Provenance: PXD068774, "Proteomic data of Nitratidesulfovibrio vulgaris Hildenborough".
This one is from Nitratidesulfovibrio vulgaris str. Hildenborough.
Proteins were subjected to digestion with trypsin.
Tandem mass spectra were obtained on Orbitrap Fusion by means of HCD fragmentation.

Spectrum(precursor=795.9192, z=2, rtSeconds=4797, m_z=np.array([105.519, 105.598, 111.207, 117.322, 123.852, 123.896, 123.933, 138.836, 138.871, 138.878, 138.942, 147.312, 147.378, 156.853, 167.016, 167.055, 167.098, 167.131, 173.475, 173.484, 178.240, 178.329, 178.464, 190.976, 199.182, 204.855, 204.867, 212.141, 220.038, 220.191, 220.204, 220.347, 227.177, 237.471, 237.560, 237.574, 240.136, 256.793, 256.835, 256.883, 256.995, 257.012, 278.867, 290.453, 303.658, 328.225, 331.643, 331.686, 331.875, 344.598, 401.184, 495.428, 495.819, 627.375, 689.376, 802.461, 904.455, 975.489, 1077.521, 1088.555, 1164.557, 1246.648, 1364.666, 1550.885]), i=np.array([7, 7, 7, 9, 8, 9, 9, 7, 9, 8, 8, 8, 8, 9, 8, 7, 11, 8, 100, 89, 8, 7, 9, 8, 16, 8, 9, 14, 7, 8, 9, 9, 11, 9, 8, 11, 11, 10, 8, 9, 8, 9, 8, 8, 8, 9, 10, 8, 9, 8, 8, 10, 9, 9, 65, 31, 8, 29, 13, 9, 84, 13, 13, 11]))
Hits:
  ILTVSC[Carbamidomethyl]DLPFAQAR	fairly high, 90%
Chemical formula: C70H115N19O21S; Theoretical neutral mass: 1589.8236 Da; Intensity explained: 26%; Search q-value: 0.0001; Protein's organism: Nitratidesulfovibrio vulgaris; Order taken from the database: C6-D7, P9-R14
What each peak is: a2 = 199.18 | b2 = 227.18 | b3 = 328.23 | y6 = 689.38 | y7 = 802.46 | y9 = 1077.52 | y10 = 1164.56 | y12 = 1364.67